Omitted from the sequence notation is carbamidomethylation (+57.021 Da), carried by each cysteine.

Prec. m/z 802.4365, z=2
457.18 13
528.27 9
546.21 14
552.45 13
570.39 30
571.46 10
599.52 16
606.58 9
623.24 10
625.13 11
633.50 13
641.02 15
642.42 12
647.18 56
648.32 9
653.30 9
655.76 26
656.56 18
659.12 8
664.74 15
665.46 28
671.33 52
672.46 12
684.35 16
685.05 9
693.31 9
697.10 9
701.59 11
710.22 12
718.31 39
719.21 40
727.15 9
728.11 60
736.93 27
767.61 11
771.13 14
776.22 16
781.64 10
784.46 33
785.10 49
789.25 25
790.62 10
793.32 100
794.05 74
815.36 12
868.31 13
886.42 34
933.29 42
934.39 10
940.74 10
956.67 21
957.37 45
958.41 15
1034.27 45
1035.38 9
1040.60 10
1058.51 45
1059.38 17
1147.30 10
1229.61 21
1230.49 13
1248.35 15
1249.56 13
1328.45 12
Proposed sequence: LNKTLTGSAATGNVGSI
Assignment confidence: near certain, 99%
Alternatives: none in contention
Modified residues: none
Matched intensity: 58%
Backbone bonds with an ion: 11 of 16
Taxon: Lactiplantibacillus plantarum
Neutral mass: 1602.858 Da
Termini: one end was not made by the enzyme
Labelled peaks:
* 457.18 = b4
* 528.27 = y6-H2O
* 546.21 = y6
* 570.39 = b5
* 571.46 = b5 M+1
* 647.18 = y7
* 648.32 = y7 M+1
* 653.30 = b6-H2O
* 671.33 = b6
* 672.46 = b6 M+1
* 710.22 = b7-H2O
* 718.31 = y8
* 728.11 = b7
* 789.25 = y9
* 793.32 = parent-H2O^2+
* 815.36 = b8
* 868.31 = b9-H2O
* 886.42 = b9
* 933.29 = y11
* 934.39 = y11 M+1
* 957.37 = b10
* 958.41 = b10 M+1
* 1034.27 = y12
* 1035.38 = y12 M+1
* 1040.60 = b11-H2O
* 1058.51 = b11
* 1059.38 = b11 M+1
* 1147.30 = y13
* 1229.61 = b13
* 1230.49 = b13 M+1
* 1248.35 = y14
* 1328.45 = b14

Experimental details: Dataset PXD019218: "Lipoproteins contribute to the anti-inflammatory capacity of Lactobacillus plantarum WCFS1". This one is from Lactiplantibacillus plantarum WCFS1. Recorded for this sample: strain: WCFS1; material: culture supernatant proteins; medium: chemically defined medium; extract: TCA precipitation, SDS-PAGE gel slices; genotype: lgt deletion mutant; fraction: gel slice 5. Peptides were produced with trypsin as the protease. Acquisition details: instrument LTQ Orbitrap, fragmentation CID. The fragment scans are low resolution (about ±0.5 m/z).